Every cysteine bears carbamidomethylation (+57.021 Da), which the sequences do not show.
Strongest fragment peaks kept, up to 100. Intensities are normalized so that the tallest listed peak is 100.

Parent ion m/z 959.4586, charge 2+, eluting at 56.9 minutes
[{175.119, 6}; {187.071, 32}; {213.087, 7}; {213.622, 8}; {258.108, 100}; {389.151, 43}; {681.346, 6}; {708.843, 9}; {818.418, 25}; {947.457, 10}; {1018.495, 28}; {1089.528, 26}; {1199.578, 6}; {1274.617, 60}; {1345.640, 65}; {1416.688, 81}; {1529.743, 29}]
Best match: DAAMIAAGQAAEHYEITR
How sure: 99%
Chemical formula: C81H128N24O28S; Calculated mass: 1916.9051 Da; Mass error: -1.3 ppm; Intensity explained: 97%; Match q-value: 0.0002
Ion assignments:
mz,ion
175.119,y(1)
681.346,y(5)
818.418,y(6)
947.457,y(7)
1018.495,y(8)
1089.528,y(9)
1274.617,y(11)
1345.640,y(12)
1416.688,y(13)
708.843,y(13)^2
1529.743,y(14)
187.071,b(2)
258.108,b(3)
389.151,b(4)
1199.578,y(10)-18

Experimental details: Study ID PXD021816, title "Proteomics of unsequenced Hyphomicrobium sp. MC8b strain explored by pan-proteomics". The material is from Hyphomicrobium sp. MC8b. The sample: strain: MC8b; material: cells; medium: mineral minimal medium; time: exponential phase; genome: PRJEB40967. Proteins were digested with trypsin. Which instrument? Q Exactive HF.